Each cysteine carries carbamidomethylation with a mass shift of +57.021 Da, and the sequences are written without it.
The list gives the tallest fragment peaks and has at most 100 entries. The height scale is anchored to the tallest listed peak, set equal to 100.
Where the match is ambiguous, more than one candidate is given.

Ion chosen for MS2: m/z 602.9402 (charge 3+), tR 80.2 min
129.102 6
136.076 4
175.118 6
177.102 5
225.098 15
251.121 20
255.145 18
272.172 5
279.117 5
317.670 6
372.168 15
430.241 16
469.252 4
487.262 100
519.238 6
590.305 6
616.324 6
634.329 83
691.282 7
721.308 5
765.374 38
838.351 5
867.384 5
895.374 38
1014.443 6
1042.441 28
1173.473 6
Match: SHFFGDFGFMFGGTPR [0.99]
Elemental formula: C86H111N21O21S
Precursor mass error: +0.2 ppm
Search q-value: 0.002
Protein's organism: Mus musculus
Cleavage: one end was not made by the enzyme
Order not fixed by the main ion series: S1-H2, G5-D6, G13-T14
Matched peaks: y1 +R = 175.118; y2 +P = 272.172; y4 +GT = 430.241; y5 +G = 487.262; y6 +F = 634.329; y6(2+) = 317.670; y7 +M = 765.374; b2 +SH = 225.098; b3 +F = 372.168; b4 +F = 519.238; b6 +GD = 691.282; b7 +F = 838.351; b8 +G = 895.374; b9 +F = 1042.441; b10 +M = 1173.473; y2-NH3 = 255.145; y5-H2O = 469.252; y6-H2O = 616.324; a9 = 1014.443; internal FM-CO = 251.121; internal FM = 279.117

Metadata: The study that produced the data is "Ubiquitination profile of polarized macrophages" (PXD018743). Biological source: Mus musculus. The study profiles protein ubiquitination in mouse macrophages polarized by different stimuli. Macrophages treated with PBS (control), LPS (pro-inflammatory) or IL-4 (alternative stimulation) were subjected to ubiquitin-remnant (K-ε-GG) peptide enrichment and label-free LC-MS/MS, one run per condition. Recorded for this sample: material: macrophages; treatment: interleukin-4; extract: K-ε-GG ubiquitin remnant peptide enrichment. The digesting enzyme was trypsin. Fragmentation was carried out by HCD, with Q Exactive as the instrument.